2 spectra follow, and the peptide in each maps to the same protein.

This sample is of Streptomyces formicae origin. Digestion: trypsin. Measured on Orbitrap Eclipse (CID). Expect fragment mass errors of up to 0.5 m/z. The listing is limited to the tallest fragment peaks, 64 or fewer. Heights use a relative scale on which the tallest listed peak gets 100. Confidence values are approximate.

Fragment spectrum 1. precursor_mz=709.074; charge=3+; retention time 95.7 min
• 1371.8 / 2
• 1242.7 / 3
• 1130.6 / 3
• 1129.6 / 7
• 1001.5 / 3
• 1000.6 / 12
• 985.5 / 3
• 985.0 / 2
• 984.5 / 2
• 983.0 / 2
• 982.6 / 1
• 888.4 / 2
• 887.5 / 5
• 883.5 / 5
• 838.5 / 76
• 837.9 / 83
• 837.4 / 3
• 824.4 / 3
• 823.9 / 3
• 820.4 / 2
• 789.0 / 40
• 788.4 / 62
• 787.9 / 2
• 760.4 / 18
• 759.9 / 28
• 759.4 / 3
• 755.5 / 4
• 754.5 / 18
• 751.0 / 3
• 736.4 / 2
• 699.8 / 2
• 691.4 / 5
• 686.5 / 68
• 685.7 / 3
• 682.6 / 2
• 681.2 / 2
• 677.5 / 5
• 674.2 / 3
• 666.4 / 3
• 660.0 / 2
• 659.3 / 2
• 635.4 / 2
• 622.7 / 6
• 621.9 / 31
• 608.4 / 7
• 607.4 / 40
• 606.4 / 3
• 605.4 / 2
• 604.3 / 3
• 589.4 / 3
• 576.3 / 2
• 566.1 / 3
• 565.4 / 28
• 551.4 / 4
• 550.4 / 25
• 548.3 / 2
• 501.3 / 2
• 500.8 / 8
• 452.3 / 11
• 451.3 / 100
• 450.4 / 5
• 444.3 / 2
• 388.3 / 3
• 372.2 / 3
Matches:
1. [TMTpro]-ALDPDAIELEFGVK[TMTpro], 99%
Labelled peaks: {"y1": 451.3, "y1 13C": 452.3, "b7++": 500.8, "y2": 550.4, "y2 13C": 551.4, "b8++": 565.4, "y3-H2O": 589.4, "b3": 604.3, "y3": 607.4, "y3 13C": 608.4, "b9++": 621.9, "b10-H2O++": 677.5, "b10++": 686.5, "b11-H2O++": 751.0, "y4": 754.5, "y4 13C": 755.5, "b11++": 759.9, "b12++": 788.4, "b13++": 837.9, "y5": 883.5, "b6": 887.5, "b6 13C": 888.4, "b7": 1000.6, "b7 13C": 1001.5, "b8": 1129.6, "b8 13C": 1130.6, "b9": 1242.7, "b10": 1371.8}

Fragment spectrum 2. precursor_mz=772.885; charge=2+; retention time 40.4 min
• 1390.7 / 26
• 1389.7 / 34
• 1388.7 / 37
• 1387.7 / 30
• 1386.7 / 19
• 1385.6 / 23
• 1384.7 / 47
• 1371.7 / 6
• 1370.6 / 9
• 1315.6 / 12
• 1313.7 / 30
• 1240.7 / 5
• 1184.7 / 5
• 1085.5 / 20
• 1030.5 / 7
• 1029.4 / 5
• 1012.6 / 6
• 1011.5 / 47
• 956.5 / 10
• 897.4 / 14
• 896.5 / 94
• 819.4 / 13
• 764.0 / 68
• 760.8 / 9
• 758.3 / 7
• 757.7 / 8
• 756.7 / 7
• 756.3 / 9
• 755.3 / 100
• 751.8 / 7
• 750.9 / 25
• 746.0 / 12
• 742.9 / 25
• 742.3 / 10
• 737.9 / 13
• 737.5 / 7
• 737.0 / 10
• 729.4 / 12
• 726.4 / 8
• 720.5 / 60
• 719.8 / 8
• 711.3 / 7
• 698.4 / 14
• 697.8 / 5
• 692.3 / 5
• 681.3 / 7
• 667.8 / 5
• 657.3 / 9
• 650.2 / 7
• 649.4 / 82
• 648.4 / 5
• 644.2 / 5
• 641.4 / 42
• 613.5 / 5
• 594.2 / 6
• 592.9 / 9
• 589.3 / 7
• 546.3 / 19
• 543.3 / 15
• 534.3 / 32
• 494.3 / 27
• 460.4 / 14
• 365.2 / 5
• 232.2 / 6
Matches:
1. [TMTpro]-GGDDGIHEVEGR, 99%
Labelled peaks: {"y2": 232.2, "y4": 460.4, "b3": 534.3, "b8++": 543.3, "y5": 589.3, "b4": 649.4, "b4 13C": 650.2, "b10++": 657.3, "y6": 726.4, "precursor-H2O++": 764.0, "b6": 819.4, "y8": 896.5, "y8 13C": 897.4, "b7": 956.5, "y9": 1011.5, "y9 13C": 1012.6, "b8": 1085.5, "b9": 1184.7, "b10": 1313.7, "b11": 1370.6, "b11 13C": 1371.7}

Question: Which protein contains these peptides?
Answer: Trypsin-co-occurring domain-containing protein (KY5_6889, A0A291QK50).

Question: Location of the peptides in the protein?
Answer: GGDDGIHEVEGR (31-42), ALDPDAIELEFGVK (65-78).

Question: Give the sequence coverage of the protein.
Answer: They cover 21% of the protein, 26 of its 124 residues.